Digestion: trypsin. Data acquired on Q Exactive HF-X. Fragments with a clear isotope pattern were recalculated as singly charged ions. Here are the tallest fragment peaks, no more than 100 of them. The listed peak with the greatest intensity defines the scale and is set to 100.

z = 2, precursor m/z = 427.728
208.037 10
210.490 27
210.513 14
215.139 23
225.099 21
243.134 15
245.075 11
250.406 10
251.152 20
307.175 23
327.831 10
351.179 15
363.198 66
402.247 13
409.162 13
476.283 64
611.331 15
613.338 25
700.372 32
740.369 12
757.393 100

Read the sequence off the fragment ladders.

The precursor ion (m/z 427.728, charge 2+) has a neutral mass of 853.441 Da.

y-ion series, C-terminus onward, starting at 19.018 (water plus a proton):
y 363.198: +344.180 = an open gap
y 476.283: +113.085 = L/I
y 613.338: +137.055 = H
y 700.372: +87.034 = S
y 757.393: +57.021 = G
From the final y ion to the full peptide (MH+): 97.06 = P

What the steps support is PGSHL[344.180]; they leave the rest open. L = Leu or Ile.

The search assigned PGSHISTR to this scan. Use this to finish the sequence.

344.180 Da is STR, whose residues add up to 344.181.
Whole peptide: calculated 853.441 Da, measured 853.441.

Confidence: 0.99
Annotated peaks:
| m/z | ion |
|---|---|
| 225.10 | SH internal |
| 251.15 | HI internal |
| 307.18 | y5(2+) |
| 363.20 | y3 |
| 476.28 | y4 |
| 613.34 | y5 |
| 700.37 | y6 |
| 740.37 | y7-17 |
| 757.39 | y7 |